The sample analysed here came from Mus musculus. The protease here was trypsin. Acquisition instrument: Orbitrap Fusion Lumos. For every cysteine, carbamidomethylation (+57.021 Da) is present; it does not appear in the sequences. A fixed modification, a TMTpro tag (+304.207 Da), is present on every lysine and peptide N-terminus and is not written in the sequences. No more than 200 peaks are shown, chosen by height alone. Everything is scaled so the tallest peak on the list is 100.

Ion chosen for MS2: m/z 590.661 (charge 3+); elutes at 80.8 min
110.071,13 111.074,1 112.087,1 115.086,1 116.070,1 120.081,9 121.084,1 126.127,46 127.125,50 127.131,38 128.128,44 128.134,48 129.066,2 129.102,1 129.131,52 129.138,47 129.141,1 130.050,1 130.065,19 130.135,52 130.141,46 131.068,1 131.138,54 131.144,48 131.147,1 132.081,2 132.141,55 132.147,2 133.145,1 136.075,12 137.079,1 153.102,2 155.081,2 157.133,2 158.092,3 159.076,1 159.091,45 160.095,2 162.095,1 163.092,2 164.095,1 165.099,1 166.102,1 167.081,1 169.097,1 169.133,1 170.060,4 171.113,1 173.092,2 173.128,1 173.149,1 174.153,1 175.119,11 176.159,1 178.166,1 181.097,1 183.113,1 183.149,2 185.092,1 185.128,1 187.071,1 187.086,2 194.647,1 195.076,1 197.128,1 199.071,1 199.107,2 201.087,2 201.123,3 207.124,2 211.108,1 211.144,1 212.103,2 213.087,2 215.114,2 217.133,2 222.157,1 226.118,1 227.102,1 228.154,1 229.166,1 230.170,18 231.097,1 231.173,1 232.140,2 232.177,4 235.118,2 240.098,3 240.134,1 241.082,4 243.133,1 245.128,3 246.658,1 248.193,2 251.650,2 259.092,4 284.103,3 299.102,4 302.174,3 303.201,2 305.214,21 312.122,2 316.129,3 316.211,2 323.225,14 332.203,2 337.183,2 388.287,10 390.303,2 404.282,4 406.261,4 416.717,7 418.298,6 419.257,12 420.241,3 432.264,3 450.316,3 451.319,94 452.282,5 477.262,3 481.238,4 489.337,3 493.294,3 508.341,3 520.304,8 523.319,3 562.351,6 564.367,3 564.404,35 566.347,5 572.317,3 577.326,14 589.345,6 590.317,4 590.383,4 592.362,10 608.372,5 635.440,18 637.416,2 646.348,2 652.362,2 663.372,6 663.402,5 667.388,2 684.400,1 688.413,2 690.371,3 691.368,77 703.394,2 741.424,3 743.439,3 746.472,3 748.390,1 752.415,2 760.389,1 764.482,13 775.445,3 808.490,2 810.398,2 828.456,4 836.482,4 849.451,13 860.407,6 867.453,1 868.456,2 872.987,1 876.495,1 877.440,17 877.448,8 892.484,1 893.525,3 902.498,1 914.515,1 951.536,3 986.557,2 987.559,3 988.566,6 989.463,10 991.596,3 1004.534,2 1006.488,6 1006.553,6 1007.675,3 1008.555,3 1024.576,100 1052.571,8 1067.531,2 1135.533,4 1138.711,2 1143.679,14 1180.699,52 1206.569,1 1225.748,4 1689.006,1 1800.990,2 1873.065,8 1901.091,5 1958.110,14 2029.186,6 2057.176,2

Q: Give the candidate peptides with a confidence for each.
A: NTGNWEEALK
Conf.: secure

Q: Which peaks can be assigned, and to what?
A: y1 451.319, y2 564.404, y3 635.440, y4 764.482, y5 893.525, b1 419.257, b2 520.304, b3 577.326, b4 691.368, b5 877.448, b6 1006.488, b7 1135.533, b8 1206.569, y4-H2O 746.472, y5-NH3 876.495, b6-NH3 989.463, a4 663.372, a5 849.451, Imm-W 159.091, whole tag 305.214, tag reporter 126.127, tag reporter 127.125, tag reporter 127.131, tag reporter 128.128, tag reporter 128.134, tag reporter 129.131, tag reporter 129.138, tag reporter 129.141, tag reporter 130.135, tag reporter 130.141, tag reporter 131.138, tag reporter 131.144, tag reporter 131.147, tag reporter 132.141, tag reporter 132.147, tag reporter 133.145, Imm-W M+1 160.095

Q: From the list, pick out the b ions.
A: b1, b2, b3, b4, b5, b6, b7 and b8.

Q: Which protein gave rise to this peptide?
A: tRNA methyltransferase 10 homolog C (Trmt10c, Q3UFY8), residues 360 to 369.

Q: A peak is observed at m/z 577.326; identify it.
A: You are looking at b3 at m/z 577.326, which corresponds to the first 3 residues (NTG), charge 1+.

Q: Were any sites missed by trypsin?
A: No, none.